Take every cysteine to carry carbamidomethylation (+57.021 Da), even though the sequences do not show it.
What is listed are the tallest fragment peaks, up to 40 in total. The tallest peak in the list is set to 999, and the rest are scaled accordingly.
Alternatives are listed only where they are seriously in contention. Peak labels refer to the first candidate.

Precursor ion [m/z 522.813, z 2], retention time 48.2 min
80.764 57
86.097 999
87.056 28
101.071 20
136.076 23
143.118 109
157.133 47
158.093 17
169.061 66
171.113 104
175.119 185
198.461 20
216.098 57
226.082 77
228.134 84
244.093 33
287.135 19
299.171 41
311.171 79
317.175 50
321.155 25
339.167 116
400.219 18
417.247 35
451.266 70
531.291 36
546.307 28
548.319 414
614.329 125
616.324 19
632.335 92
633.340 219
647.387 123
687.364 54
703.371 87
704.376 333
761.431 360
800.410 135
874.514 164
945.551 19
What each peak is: 175.119 y1, 451.266 y3, 548.319 y4, 647.387 y5, 761.431 y6, 874.514 y7, 945.551 y8, 171.113 b2, 158.093 y1-17, 321.155 y2-17, 531.291 y4-17, 143.118 a2, 228.134 int IN, 299.171 int AIN, 311.171 int NVP, 86.097 L/I immonium, 87.056 N immonium, 136.076 Y immonium
Leading candidate: VAINVPIYR
Certainty: 99%
Alternatives: none
PTMs: none; Matched intensity: 63%; Bonds covered: 7 of 8; Observed mass: 1043.611 Da; Order not fixed by the main ion series: I7-Y8

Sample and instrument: Organism(s): Schistosoma mansoni. Experimental condition: material: esophageal fragment; time: adult, 45 days after mouse infection. Digestion enzyme: trypsin.